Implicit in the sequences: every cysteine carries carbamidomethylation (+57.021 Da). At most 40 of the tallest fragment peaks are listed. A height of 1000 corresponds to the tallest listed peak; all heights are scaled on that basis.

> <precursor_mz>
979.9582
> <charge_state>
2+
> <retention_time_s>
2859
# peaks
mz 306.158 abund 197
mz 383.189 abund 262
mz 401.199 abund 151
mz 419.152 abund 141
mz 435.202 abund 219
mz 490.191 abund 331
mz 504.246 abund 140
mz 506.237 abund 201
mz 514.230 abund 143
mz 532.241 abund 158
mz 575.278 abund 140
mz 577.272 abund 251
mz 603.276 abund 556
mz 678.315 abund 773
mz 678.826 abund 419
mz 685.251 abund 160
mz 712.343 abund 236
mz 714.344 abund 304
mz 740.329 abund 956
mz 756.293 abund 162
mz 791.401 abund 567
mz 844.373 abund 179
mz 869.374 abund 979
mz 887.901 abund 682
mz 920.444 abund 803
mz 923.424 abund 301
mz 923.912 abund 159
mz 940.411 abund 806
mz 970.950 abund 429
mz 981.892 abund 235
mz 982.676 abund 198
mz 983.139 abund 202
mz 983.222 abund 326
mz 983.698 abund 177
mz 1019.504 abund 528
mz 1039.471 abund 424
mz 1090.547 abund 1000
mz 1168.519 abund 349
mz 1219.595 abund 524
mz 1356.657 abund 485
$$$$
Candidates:
  IASEMAHEAVELTAAEMR: 0.99
Formula: C81H135N23O29S2; Mass error: -11.2 ppm; Share of listed intensity explained: 85%; Bonds covered: 15 of 17; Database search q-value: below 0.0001; Precursor neutral mass: 1957.902 Da; Residues whose order the peaks leave open: S3-E4, M17-R18
Fragment matches: 1090.547 [y10+], 869.374 [b8+], 740.329 [b7+], 940.411 [b9+], 920.444 [y8+], 678.315 [y6+], 887.901 [y16++], 791.401 [y7+], 603.276 [b6+], 1019.504 [y9+], 1219.595 [y11+], 1356.657 [y12+], 970.950 [prec-H2O++], 1039.471 [b10+], 678.826 [y12++], 1168.519 [b11+], 714.344 [y13++], 923.424 [y17++], 383.189 [b4-H2O+], 577.272 [y5+], 712.343 [a7+], 435.202 [y3+], 506.237 [y4+], 306.158 [y2+], 532.241 [b5+], 401.199 [b4+], 514.230 [b5-H2O+], 575.278 [a6+], 504.246 [a5+]

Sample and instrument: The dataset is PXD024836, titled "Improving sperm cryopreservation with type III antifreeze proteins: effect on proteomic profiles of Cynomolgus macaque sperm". Experimental condition: organism: Macaca fascicularis; material: sperm. Protease: trypsin. MS instrument: timsTOF Pro.